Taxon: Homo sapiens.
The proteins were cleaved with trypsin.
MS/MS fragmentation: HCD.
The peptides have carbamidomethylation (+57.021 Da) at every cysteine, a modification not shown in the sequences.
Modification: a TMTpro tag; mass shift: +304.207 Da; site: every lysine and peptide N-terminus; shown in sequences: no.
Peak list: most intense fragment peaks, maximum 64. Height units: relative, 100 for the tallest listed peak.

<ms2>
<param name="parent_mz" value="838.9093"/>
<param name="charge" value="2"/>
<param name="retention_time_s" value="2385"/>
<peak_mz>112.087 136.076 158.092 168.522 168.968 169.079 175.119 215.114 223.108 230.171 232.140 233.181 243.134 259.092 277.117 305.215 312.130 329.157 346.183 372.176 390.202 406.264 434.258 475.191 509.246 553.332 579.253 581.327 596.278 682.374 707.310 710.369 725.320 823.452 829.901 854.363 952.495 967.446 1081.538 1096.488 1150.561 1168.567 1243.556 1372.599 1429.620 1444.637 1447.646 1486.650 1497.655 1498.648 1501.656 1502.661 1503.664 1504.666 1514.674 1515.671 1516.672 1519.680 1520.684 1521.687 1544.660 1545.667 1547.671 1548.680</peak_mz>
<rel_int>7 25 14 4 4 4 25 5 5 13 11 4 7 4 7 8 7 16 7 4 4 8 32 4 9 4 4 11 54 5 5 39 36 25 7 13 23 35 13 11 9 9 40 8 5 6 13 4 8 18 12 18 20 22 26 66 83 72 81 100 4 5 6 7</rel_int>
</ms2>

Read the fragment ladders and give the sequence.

Precursor (2+) at m/z 838.9093: neutral mass 1675.804 Da.

Stepping through the y ions from the C-terminus, beginning from water plus a proton (19.018):
y1 175.119: +156.101 = R
y2 232.140: +57.021 = G
y3 346.183: +114.043 = N
y4 509.246: +163.063 = Y
y5 596.278: +87.032 = S
y6 725.320: +129.042 = E
y7 854.363: +129.043 = E
y8 967.446: +113.083 = L/I
y9 1096.488: +129.042 = E
y10 1243.556: +147.068 = F
Remainder from the last y ion to MH+: 433.26 = E with the terminal +304.21

b ladder, starting at 1.007 for a proton, read from the N-terminus:
b1 434.258: +433.251 = E with the terminal +304.21
b2 581.327: +147.069 = F
b3 710.369: +129.042 = E
b4 823.452: +113.083 = L/I
b5 952.495: +129.043 = E
b6 1081.538: +129.043 = E
b7 1168.567: +87.029 = S

Calculated mass 1675.801 Da; matched peptide EFELEESYNGR. The steps do not tell L from I, so the letters chosen there are not shown by the ladders.

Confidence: 0.99
Matched peaks: 175.119 [y1], 232.140 [y2], 346.183 [y3], 509.246 [y4], 596.278 [y5], 725.320 [y6], 854.363 [y7], 967.446 [y8], 1096.488 [y9], 1243.556 [y10], 434.258 [b1], 581.327 [b2], 710.369 [b3], 823.452 [b4], 952.495 [b5], 1081.538 [b6], 1168.567 [b7], 158.092 [y1-NH3], 215.114 [y2-NH3], 329.157 [y3-NH3], 579.253 [y5-NH3], 707.310 [y6-H2O], 1150.561 [b7-H2O], 406.264 [a1], 553.332 [a2], 682.374 [a3], 829.901 [precursor-H2O++], 243.134 [EL internal], 259.092 [EE internal], 277.117 [FE internal], 372.176 [ELE internal], 390.202 [FEL internal], 112.087 [imm(R-NH3)], 136.076 [imm(Y)], 305.215 [whole tag]